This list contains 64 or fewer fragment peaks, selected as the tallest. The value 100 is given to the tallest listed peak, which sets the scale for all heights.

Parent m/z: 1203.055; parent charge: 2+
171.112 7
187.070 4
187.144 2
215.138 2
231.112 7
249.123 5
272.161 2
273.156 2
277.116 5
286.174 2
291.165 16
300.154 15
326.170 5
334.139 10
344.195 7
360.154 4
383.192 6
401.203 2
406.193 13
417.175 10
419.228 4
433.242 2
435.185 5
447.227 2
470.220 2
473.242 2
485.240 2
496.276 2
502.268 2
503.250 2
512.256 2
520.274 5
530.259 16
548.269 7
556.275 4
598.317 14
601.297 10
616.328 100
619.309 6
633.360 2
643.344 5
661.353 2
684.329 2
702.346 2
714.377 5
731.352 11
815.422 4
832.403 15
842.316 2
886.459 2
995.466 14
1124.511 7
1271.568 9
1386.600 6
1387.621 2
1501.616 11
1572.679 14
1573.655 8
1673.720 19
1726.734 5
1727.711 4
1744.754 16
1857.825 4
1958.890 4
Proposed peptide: IGEFTLATADDFEYTDPIDGSK
Posterior probability: 0.99
Calculated mass: 2404.0958 Da
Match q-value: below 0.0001
Protein match: phosphoglucomutase (alpha-D-glucose-1,6-bisphosphate-dependent) (CHLRE_06g278210v5, A8J8Z1)
Residues: 501-522
Protein's organism: Chlamydomonas reinhardtii
Precursor neutral mass: 2404.095 Da
Residues whose order the peaks leave open: I1-G2, P17-I18, G20-K22
Fragment ions: b2 at 171.112 | int(GE) at 187.070 | int(TL-28) at 187.144 | int(TL) at 215.138 | int(FT-18) at 231.112 | int(FT) at 249.123 | a3 at 272.161 | y3-18 at 273.156 | int(EF) at 277.116 | int(TLA) at 286.174 | y3 at 291.165 | b3 at 300.154 | int(DPI) at 326.170 | int(GEF) at 334.139 | int(PIDG) at 383.192 | y4 at 406.193 | a4 at 419.228 | int(FTLA) at 433.242 | int(GEFT) at 435.185 | b4 at 447.227 | int(PIDGS) at 470.220 | a5 at 520.274 | b5-18 at 530.259 | b5 at 548.269 | y6-18 at 598.317 | y6 at 616.328 | a6 at 633.360 | b6-18 at 643.344 | b6 at 661.353 | b7-18 at 714.377 | y7 at 731.352 | b8-18 at 815.422 | y8 at 832.403 | b9-18 at 886.459 | y9 at 995.466 | y10 at 1124.511 | y11 at 1271.568 | y12 at 1386.600 | y13 at 1501.616 | y14 at 1572.679 | y15 at 1673.720 | y16-18 at 1726.734 | y16-17 at 1727.711 | y16 at 1744.754 | y17 at 1857.825 | y18 at 1958.890

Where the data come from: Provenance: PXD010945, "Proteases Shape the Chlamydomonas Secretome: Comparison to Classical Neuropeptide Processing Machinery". The specimen is from Chlamydomonas reinhardtii. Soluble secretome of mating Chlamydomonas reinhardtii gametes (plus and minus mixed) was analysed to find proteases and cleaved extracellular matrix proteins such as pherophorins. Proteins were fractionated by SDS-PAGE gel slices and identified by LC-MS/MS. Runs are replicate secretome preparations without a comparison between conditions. Experimental condition: material: soluble secretome of mating gametes; extract: SDS-PAGE gel slice, tryptic digest. Digested with trypsin. Data were collected on Orbitrap Fusion.